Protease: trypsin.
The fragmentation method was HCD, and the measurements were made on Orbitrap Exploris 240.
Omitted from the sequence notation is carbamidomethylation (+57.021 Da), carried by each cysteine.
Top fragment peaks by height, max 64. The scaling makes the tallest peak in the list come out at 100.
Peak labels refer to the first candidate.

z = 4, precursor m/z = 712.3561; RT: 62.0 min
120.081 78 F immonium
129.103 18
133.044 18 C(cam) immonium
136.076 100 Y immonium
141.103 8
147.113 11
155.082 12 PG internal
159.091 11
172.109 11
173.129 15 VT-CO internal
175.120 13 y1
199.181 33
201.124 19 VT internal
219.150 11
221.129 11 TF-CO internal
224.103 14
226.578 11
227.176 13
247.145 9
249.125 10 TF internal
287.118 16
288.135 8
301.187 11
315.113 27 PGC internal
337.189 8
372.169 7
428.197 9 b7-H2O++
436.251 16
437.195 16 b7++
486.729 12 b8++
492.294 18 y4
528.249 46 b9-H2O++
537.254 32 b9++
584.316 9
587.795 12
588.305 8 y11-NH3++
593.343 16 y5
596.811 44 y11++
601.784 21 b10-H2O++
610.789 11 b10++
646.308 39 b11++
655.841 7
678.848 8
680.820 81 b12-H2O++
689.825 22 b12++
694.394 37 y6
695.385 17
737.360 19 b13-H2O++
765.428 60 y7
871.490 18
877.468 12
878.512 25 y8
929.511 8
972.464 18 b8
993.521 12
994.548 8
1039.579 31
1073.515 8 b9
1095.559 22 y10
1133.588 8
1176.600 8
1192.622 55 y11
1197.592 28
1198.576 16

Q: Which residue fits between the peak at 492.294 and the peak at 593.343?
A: The distance between the peaks is 101.049, which fits the residue mass of threonine (T), 101.048.

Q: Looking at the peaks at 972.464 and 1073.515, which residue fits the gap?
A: Gap: 101.051 | Match: threonine (T) | Residue mass: 101.048

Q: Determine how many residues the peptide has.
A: The peptide has 25 residues.

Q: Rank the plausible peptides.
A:
1. RYHEETGVTFASLYPGCIATTGLFR	high

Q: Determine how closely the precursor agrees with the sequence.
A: Theory gives m/z 712.3537; the error is then +3.3 ppm.